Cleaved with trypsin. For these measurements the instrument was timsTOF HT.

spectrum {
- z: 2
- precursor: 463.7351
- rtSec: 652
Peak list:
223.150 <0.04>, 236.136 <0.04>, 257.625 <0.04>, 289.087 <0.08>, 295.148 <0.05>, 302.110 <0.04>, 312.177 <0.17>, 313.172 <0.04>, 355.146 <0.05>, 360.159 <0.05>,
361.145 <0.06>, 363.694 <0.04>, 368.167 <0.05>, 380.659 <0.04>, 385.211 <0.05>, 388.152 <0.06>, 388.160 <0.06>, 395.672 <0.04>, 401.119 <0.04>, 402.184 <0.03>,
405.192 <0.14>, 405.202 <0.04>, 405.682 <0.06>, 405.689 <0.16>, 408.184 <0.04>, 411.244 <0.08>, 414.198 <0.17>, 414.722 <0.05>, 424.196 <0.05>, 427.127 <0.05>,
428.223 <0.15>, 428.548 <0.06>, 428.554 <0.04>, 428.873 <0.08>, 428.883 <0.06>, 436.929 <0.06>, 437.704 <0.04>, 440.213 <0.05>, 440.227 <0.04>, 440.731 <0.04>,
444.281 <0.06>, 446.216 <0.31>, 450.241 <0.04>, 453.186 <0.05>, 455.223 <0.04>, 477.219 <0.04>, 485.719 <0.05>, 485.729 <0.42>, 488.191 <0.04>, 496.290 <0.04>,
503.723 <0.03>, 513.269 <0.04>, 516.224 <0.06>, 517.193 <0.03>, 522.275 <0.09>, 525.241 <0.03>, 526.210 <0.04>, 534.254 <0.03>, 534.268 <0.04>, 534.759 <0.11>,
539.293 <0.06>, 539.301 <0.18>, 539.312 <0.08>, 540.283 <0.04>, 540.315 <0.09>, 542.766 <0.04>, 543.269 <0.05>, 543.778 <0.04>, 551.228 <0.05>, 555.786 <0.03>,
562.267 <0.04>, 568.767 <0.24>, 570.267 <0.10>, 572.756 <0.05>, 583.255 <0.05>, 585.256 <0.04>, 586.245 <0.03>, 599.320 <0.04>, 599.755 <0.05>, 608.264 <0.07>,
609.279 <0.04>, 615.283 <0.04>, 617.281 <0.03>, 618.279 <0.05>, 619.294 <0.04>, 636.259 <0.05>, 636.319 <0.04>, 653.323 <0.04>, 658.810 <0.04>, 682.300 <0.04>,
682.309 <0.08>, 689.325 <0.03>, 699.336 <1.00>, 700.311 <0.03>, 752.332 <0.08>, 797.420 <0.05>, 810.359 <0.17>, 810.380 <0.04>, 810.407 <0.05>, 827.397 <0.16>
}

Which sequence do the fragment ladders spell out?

The precursor, m/z 463.7351 with charge state 2+, has neutral mass 925.456 Da.

With water plus a proton (19.018) as the starting point, the y ladder from the C-terminus reads:
y2 312.177: +293.159 = a gap that fits H + R (order open)
y3 411.244: +99.067 = V
y4 539.301: +128.057 = Q
y5 699.336: +160.035 = C(+57.02)
y6 827.397: +128.061 = Q
End of the y ladder to MH+: 99.07 = V

b series from the N-terminal end, starting value H+ (1.007):
b? 388.160: +387.153 = a stretch that the mass alone does not identify
b? 516.224: +128.064 = Q
b? 615.283: +99.059 = V
b? 752.332: +137.049 = H
Between the last b ion and the whole peptide (MH+ - H2O): 156.12 = R

Matched peptide: VQC[Carbamidomethyl]QVHR. Calculated mass: 925.455 Da.

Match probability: 99%
Annotated peaks: y5 699.336; y4 539.301; y2 312.177; y6^2 414.198; y6-NH3 810.359; y6 827.397; y6-NH3^2 405.689; y4-NH3 522.275; b6 752.332; y5-NH3 682.309; y3 411.244; b3 388.160; b4 516.224; y2-NH3 295.148; b6-NH3^2 368.167; precursor-NH3^2 455.223; b5 615.283